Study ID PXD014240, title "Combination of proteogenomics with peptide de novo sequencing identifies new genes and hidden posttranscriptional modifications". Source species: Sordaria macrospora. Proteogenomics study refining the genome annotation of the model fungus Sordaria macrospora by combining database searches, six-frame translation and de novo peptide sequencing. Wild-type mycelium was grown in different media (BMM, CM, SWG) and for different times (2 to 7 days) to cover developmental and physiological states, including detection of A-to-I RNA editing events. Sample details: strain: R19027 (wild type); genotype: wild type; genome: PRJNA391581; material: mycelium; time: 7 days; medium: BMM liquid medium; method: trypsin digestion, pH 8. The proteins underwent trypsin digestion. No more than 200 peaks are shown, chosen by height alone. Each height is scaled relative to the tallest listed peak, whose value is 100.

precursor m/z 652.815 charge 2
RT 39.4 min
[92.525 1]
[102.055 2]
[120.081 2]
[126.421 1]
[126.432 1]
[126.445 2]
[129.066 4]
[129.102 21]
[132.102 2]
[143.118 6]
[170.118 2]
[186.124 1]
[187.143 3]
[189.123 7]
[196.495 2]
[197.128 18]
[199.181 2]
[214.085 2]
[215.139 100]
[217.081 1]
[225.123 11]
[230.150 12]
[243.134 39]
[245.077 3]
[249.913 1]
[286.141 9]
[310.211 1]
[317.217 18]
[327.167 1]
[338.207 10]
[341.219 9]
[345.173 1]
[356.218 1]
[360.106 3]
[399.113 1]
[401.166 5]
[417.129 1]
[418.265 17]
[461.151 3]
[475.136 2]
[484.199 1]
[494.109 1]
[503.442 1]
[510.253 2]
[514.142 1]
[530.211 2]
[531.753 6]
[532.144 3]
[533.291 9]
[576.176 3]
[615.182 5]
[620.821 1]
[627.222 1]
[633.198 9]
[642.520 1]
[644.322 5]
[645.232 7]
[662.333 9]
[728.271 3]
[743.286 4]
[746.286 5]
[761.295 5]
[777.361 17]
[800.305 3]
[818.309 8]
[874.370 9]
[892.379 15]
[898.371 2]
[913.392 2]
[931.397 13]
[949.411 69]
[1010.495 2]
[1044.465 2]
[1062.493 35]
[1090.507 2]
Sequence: EILGDDEDTKGI, 99%
PTMs: none
Theoretical neutral mass: 1303.6143 Da
Explained intensity: 73%
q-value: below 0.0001
Neutral mass: 1303.615 Da
Stretches of unproven order: E1-I2
Fragment assignments:
ion	m/z
y1+	132.10
y2+	189.12
y3+	317.22
y4+	418.27
y5+	533.29
y6+	662.33
y7+	777.36
y8+	892.38
y9+	949.41
y10+	1062.49
y10++	531.75
b2+	243.13
b3+	356.22
y6-H2O+	644.32
y8-H2O+	874.37
y9-H2O+	931.40
b2-H2O+	225.12
b3-H2O+	338.21
b5-H2O+	510.25
a1+	102.06
a2+	215.14
KG internal	186.12
DT internal	217.08
TK internal	230.15
DE internal	245.08
LGD internal	286.14
DTK-H2O internal	327.17
DTK internal	345.17
DDE internal	360.11
LGDD internal	401.17
DEDT internal	461.15